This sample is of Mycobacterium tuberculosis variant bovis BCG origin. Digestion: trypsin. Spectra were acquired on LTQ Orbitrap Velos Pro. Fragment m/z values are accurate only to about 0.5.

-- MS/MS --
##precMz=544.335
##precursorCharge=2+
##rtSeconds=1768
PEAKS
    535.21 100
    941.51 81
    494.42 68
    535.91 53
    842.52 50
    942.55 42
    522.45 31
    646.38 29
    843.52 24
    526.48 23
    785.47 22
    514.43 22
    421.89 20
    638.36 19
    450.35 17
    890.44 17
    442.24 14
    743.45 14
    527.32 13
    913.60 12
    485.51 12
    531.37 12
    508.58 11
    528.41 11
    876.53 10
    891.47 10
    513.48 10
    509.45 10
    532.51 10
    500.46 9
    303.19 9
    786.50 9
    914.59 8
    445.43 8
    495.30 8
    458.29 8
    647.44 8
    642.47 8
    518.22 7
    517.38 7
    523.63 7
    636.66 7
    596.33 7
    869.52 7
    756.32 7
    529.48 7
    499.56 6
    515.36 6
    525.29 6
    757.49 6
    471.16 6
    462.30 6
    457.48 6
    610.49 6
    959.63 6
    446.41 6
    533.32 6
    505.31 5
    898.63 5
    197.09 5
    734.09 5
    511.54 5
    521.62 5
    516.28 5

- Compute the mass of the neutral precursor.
  The expression (m/z − 1.00728) × 2 evaluates to 1086.655 Da.

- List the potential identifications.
  ATLRPVFGVK
Confidence: 0.99

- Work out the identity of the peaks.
  535.21 precursor-18^2 | 941.51 b(9) | 842.52 b(8) | 942.55 b(9) iso1 | 646.38 y(6) | 843.52 b(8) iso1 | 785.47 b(7) | 421.89 b(8)^2 | 638.36 b(6) | 450.35 y(4) | 442.24 b(4) | 303.19 y(3) | 786.50 b(7) iso1 | 458.29 y(8)^2 | 647.44 y(6) iso1 | 610.49 a(6) | 898.63 y(8)-17

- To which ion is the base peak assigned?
  The ion at m/z 535.21 is precursor-18^2, corresponding to the whole peptide after loss of water.

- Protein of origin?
  3-ketoacyl-CoA thiolase (fadI, A0A045GLW2), residues 247 to 256 (other genes whose proteins hold it: 1).